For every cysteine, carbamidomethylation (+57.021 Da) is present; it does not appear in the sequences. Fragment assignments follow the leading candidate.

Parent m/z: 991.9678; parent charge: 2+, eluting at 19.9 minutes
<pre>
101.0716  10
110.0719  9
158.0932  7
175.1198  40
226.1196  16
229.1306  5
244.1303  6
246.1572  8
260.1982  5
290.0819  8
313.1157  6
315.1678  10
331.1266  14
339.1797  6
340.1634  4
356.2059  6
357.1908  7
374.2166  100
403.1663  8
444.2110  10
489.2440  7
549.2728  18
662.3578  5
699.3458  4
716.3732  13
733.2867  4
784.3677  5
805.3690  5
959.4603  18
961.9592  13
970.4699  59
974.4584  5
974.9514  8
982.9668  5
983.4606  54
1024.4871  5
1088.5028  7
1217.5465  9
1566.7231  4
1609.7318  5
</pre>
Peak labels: 101.07 is immonium Q, 110.07 is immonium H, 158.09 is y(1)-NH3, 175.12 is y(1), 226.12 is b(2)-H2O, 229.13 is y(2)-NH3, 244.13 is b(2), 246.16 is y(2), 315.17 is b(3), 356.21 is y(3)-H2O, 357.19 is y(3)-NH3, 374.22 is y(3), 489.24 is y(4), 699.35 is y(6)-NH3, 716.37 is y(6), 784.37 is y(14)²⁺, 805.37 is b(15)²⁺, 959.46 is y(9), 982.97 is parent-H2O²⁺, 983.46 is parent-NH3²⁺, 1024.49 is b(9), 1088.50 is y(10), 1217.55 is y(11), 1609.73 is b(15)
Match: [+43.0058]-SLATGHREEGGENLDQAR
Match probability: 0.99
Runners-up: none
Molecular formula: C78H127N29O32
Calculated mass: 1981.9202 Da
Organism: Homo sapiens
Measured neutral mass: 1981.921 Da

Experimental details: Organism: Homo sapiens. Conditions of this sample: clinical group: histologically normal; time: adult; material: monocytes; extract: basic reversed-phase peptide fractionation; method: basic reversed-phase fractionation, LTQ Orbitrap Velos; fraction: 07. The experiment used HCD for fragmentation.